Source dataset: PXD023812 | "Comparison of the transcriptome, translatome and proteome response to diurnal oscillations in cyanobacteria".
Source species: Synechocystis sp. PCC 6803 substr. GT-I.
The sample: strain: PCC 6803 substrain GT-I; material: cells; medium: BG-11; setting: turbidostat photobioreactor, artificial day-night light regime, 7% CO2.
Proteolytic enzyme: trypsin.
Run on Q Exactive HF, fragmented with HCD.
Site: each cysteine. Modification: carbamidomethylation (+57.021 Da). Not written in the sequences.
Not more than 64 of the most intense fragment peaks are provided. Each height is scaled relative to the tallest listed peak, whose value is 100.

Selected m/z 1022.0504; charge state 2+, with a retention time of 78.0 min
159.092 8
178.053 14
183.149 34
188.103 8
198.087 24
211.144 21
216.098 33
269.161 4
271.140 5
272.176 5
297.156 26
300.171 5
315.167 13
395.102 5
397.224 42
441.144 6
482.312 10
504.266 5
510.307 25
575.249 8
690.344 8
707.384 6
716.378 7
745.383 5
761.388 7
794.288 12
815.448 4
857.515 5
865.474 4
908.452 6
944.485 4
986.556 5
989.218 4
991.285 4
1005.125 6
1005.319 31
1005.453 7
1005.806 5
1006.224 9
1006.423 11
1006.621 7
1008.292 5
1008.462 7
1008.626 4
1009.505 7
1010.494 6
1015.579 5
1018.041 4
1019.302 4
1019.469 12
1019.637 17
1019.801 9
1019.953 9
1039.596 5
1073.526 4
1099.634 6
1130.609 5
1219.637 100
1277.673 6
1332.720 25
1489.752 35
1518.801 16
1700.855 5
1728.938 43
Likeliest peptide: NTVPLWLPLTFAWVEEK, probability 0.99
Precursor mass error: -0.7 ppm; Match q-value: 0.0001; Source protein: Putative dihydroflavonol 4-reductase (dfrA, P73212); Organism: Synechocystis sp.; Observed mass: 2042.086 Da
Peak labels: 504.266 is y4, 690.344 is y5, 761.388 is y6, 908.452 is y7, 1009.505 is y8, 1219.637 is y10, 1332.720 is y11, 1518.801 is y12, 1728.938 is y14, 216.098 is b2, 315.167 is b3, 198.087 is b2-H2O, 297.156 is b3-H2O, 188.103 is a2, 183.149 is int PL-CO, 211.144 is int PL, 272.176 is int LW-CO, 300.171 is int LW, 397.224 is int PLW, 510.307 is int PLWL, 716.378 is int PLTFAW, 159.092 is Imm-W